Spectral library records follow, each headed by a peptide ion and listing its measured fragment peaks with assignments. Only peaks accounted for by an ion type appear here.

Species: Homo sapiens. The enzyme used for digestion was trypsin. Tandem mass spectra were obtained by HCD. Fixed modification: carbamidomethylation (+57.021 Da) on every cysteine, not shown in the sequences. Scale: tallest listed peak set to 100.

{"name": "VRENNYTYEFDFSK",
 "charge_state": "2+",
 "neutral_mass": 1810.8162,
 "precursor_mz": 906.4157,
 "Mz": [120.081, 129.102, 130.086, 136.076, 147.113, 216.134, 234.145, 235.108, 239.150, 263.102, 293.113, 381.213, 496.240, 511.739, 555.208, 613.306, 643.309, 748.374, 772.351, 776.368, 849.425, 859.406, 877.416, 897.410, 897.909, 935.413, 1012.484, 1036.462, 1040.479, 1141.526, 1169.521, 1288.596, 1316.589, 1431.616, 1578.684, 1665.715],
 "y": [67.72, 37.38, 24.58, 22.63, 36.63, 15.53, 66.29, 9.63, 9.84, 10.76, 11.41, 49.19, 23.72, 5.44, 5.85, 10.35, 21.39, 10.89, 10.51, 18.18, 7.00, 10.59, 31.53, 11.43, 14.53, 8.74, 11.55, 6.91, 28.55, 15.23, 54.92, 9.61, 13.26, 100.00, 16.09, 7.22],
 "ion": ["imm F", "y1-H2O", "y1-NH3", "imm Y", "y1", "y2-H2O", "y2", "int FS", "b2-NH3", "int FD", "int YE", "y3", "y4", "b8-H2O++", "int YEFD", "b5", "y5", "a6", "y6", "b6", "a7", "b7-H2O", "b7", "parent-H2O++", "parent-NH3++", "y7", "a8", "y8", "b8", "a9", "b9", "a10", "b10", "b11", "b12", "b13"]}
Assignment confidence: high